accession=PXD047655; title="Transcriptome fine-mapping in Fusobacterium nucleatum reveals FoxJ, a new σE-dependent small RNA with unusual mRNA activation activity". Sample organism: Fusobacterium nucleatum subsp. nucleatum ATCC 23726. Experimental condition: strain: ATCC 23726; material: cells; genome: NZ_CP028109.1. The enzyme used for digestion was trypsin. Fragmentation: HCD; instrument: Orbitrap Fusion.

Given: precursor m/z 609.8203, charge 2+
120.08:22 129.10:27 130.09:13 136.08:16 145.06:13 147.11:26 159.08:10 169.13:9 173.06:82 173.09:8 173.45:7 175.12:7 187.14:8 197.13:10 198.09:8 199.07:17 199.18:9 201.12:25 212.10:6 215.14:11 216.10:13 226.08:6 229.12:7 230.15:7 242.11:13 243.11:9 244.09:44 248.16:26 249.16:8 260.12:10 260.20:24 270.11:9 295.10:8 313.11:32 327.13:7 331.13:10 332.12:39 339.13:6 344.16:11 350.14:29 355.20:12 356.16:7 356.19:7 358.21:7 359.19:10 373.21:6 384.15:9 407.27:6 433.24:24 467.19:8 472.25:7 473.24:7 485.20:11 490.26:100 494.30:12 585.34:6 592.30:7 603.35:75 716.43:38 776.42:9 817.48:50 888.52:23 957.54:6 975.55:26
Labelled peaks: 129.10 (y1-H2O), 130.09 (y1-NH3), 145.06 (a2), 147.11 (y1), 159.08 (AS internal), 173.06 (b2), 173.09 (AT internal), 187.14 (TL-CO internal), 197.13 (TL-H2O internal), 215.14 (TL internal), 216.10 (a3), 226.08 (b3-H2O), 230.15 (y2-H2O), 242.11 (SAT-H2O internal), 243.11 (GGQ internal), 244.09 (b3), 248.16 (y2), 260.12 (SAT internal), 313.11 (b4-H2O), 331.13 (b4), 344.16 (GGQT internal), 356.19 (IGGQ internal), 358.21 (y3-H2O), 359.19 (y3-NH3), 373.21 (SATL internal), 384.15 (b5-H2O), 433.24 (y4), 472.25 (y5-H2O), 473.24 (y5-NH3), 485.20 (b6-H2O), 490.26 (y5), 585.34 (y6-H2O), 603.35 (y6), 716.43 (y7), 817.48 (y8), 888.52 (y9), 957.54 (y10-H2O), 975.55 (y10)
Hits:
#1 DGASATLIGGQTK, probability 99%
PTMs: none; Theoretical neutral mass: 1217.6252 Da; Share of listed intensity explained: 71%; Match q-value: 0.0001; Protein match: DAK2 domain fusion protein YloV (degV, D5REZ9); Position in protein: 369-381; Species: Fusobacterium nucleatum; Precursor neutral mass: 1217.626 Da; Order not shown by the fragments: D1-G2, G10-Q11